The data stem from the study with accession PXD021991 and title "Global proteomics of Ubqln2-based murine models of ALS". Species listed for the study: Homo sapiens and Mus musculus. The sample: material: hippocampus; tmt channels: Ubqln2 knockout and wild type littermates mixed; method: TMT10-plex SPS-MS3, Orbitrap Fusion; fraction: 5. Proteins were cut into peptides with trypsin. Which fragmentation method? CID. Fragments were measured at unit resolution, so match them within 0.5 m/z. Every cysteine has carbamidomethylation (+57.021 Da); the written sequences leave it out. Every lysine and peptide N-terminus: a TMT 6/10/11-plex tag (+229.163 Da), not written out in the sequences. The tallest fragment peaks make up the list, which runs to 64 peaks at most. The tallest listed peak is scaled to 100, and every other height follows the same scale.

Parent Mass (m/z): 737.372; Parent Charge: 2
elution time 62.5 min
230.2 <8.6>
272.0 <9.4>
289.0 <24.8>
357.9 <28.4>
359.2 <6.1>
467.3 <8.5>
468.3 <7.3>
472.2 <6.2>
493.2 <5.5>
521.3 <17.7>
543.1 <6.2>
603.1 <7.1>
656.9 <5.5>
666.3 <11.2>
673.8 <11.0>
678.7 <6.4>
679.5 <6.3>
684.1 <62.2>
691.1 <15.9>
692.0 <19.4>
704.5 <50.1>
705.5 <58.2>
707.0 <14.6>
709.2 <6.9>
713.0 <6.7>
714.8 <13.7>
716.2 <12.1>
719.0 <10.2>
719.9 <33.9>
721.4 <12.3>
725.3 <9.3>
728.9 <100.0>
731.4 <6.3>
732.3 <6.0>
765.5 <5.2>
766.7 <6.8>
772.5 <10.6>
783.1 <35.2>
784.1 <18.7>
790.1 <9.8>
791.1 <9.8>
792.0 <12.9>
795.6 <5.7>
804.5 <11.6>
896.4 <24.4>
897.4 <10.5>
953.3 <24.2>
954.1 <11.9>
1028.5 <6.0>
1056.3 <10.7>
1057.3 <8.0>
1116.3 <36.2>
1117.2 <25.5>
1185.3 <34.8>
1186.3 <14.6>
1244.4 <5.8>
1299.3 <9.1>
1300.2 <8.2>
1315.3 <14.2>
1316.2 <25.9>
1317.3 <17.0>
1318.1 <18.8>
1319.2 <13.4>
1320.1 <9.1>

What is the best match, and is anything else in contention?
QYYVLCENR
How sure: very high, 99%

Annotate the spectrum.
{"y2": 289.0, "y5": 691.1, "y6": 790.1, "y7": 953.3, "y8": 1116.3, "b1": 357.9, "b2": 521.3, "b3": 684.1, "b4": 783.1, "b5": 896.4, "b6": 1056.3, "b7": 1185.3, "b8": 1299.3, "y2-NH3": 272.0, "b3-H2O": 666.3, "a2": 493.2, "a6": 1028.5, "b4 iso1": 784.1, "b5 iso1": 897.4, "y7 iso1": 954.1, "b6 iso1": 1057.3, "y8 iso1": 1117.2, "b7 iso1": 1186.3, "b8 iso1": 1300.2}

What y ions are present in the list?
y2, y5, y6, y7 and y8.

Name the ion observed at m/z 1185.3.
m/z 1185.3 corresponds to b7, i.e. the first 7 residues (QYYVLCE), charge 1+.